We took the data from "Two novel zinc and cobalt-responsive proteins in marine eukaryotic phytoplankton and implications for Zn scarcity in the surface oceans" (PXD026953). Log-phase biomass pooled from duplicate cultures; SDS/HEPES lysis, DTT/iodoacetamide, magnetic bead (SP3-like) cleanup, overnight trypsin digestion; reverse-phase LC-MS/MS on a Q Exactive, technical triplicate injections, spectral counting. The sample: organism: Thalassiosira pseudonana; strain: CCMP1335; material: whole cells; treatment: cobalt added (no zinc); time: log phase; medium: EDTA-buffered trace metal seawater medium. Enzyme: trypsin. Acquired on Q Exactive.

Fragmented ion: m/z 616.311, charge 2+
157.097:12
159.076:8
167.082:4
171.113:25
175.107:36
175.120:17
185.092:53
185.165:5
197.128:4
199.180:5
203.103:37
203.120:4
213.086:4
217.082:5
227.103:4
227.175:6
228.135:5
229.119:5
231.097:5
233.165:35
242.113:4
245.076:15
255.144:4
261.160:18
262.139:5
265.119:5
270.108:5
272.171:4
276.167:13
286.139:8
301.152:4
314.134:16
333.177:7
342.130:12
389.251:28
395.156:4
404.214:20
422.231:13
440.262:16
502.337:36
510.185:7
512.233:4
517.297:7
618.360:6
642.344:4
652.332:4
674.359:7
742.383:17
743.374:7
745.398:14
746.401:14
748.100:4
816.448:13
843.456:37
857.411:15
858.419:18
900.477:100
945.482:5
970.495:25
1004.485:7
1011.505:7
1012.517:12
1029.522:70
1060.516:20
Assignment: TTEGPEDILTR (very strong, 99%)
Modified residues: none
Elemental formula: C51H86N14O21
Theoretical neutral mass: 1230.6092 Da
Explained intensity: 57%
Backbone bonds with an ion: 8 of 10
Residues the ladder does not order: E6-D7
Interpreted peaks:
157.097:12 "?"
159.076:8 "?"
167.082:4 "?"
171.113:25 "?"
175.107:36 "a2"
175.120:17 "y1"
185.092:53 "b2-H2O"
185.165:5 "?"
197.128:4 "?"
199.180:5 "internal IL-CO"
203.103:37 "b2"
203.120:4 "?"
213.086:4 "internal TE-H2O"
217.082:5 "internal ED-CO"
227.103:4 "internal PE"
227.175:6 "internal IL"
228.135:5 "?"
229.119:5 "internal DI"
231.097:5 "internal TE"
233.165:35 "?"
242.113:4 "?"
245.076:15 "internal ED"
255.144:4 "?"
261.160:18 "?"
262.139:5 "?"
265.119:5 "?"
270.108:5 "?"
272.171:4 "?"
276.167:13 "y2"
286.139:8 "?"
301.152:4 "?"
314.134:16 "b3-H2O"
333.177:7 "?"
342.130:12 "internal PED"
389.251:28 "y3"
395.156:4 "?"
404.214:20 "?"
422.231:13 "y7++"
440.262:16 "?"
502.337:36 "y4"
510.185:7 "?"
512.233:4 "?"
517.297:7 "?"
618.360:6 "?"
642.344:4 "?"
652.332:4 "?"
674.359:7 "?"
742.383:17 "?"
743.374:7 "?"
745.398:14 "?"
746.401:14 "y6"
748.100:4 "?"
816.448:13 "?"
843.456:37 "y7"
857.411:15 "?"
858.419:18 "?"
900.477:100 "y8"
945.482:5 "?"
970.495:25 "?"
1004.485:7 "?"
1011.505:7 "y9-H2O"
1012.517:12 "?"
1029.522:70 "y9"
1060.516:20 "?"
Looks chimeric with: AVDEADLLAADK, 2+, precursor 615.81. Ions: b2 171.113; y2 262.139; b3 286.139; y3 333.177; y4 404.214; y5 517.297; y8 816.448; y10 1060.516